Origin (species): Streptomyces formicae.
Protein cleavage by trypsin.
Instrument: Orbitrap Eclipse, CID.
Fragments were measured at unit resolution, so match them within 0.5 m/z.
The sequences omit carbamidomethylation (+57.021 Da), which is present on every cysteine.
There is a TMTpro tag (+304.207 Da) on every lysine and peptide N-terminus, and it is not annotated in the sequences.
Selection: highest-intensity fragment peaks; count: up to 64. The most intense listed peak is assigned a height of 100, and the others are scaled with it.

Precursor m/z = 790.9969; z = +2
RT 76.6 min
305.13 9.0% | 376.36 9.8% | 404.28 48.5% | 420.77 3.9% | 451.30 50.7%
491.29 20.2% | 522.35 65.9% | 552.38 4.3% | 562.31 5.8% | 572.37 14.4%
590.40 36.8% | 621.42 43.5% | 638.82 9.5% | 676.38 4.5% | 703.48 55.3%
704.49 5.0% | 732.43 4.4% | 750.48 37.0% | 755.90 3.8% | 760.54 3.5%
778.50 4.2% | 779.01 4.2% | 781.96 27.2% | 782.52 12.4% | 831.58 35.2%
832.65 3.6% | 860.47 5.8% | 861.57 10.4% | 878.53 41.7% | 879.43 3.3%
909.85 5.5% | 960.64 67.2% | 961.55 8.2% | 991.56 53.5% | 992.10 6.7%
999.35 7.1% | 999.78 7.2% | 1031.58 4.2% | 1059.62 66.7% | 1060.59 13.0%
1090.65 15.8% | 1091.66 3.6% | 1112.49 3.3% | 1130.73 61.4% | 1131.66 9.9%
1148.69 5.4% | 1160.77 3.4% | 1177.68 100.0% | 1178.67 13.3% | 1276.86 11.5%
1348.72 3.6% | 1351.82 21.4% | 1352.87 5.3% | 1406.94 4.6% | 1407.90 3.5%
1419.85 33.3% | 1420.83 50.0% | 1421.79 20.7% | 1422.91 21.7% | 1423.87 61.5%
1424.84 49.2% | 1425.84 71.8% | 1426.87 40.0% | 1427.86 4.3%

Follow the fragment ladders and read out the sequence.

A precursor at m/z 790.9969 with charge 2+ means a neutral mass of 1579.979 Da.

y series, C-terminal residue first, counted from water plus a proton (19.018):
y1 451.30: +432.28 = K(+304.21)
y2 522.35: +71.05 = A
y3 621.42: +99.07 = V
y4 750.48: +129.06 = E
y5 878.53: +128.05 = Q
y6 991.56: +113.03 = L/I
y7 1090.65: +99.09 = V
y8 1177.68: +87.03 = S
Between the last y ion and the whole peptide (MH+): 403.31 = V with the terminal +304.21

The b ions, taken from the N-terminus, build up from a proton (1.007):
b1 404.28: +403.27 = V with the terminal +304.21
b2 491.29: +87.01 = S
b3 590.40: +99.11 = V
b4 703.48: +113.08 = L/I
b5 831.58: +128.10 = Q
b6 960.64: +129.06 = E
b7 1059.62: +98.98 = V
b8 1130.73: +71.11 = A
Spacing between the final b ion and MH+ minus water: 432.25 = K(+304.21)

The peptide VSVLQEVAK is the match, with a theoretical mass of 1579.979 Da. The masses do not tell L from I, so that choice is not read from the ladders.

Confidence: high
Peak identities:
- 1177.68: y8
- 960.64: b6
- 1059.62: b7
- 522.35: y2
- 1130.73: b8
- 703.48: b4
- 991.56: y6
- 451.30: y1
- 404.28: b1
- 621.42: y3
- 878.53: y5
- 750.48: y4
- 590.40: b3
- 831.58: b5
- 781.96: precursor-H2O++
- 491.29: b2
- 1090.65: y7
- 572.37: b3-H2O
- 1178.67: y8 isotope
- 1060.59: b7 isotope
- 861.57: y5-NH3
- 1131.66: b8 isotope
- 376.36: a1
- 961.55: b6 isotope
- 562.31: a3
- 860.47: y5-H2O
- 704.49: b4 isotope
- 732.43: y4-H2O
- 1031.58: a7
- 832.65: b5 isotope
- 1091.66: y7 isotope
- 1160.77: y8-NH3
- 879.43: y5 isotope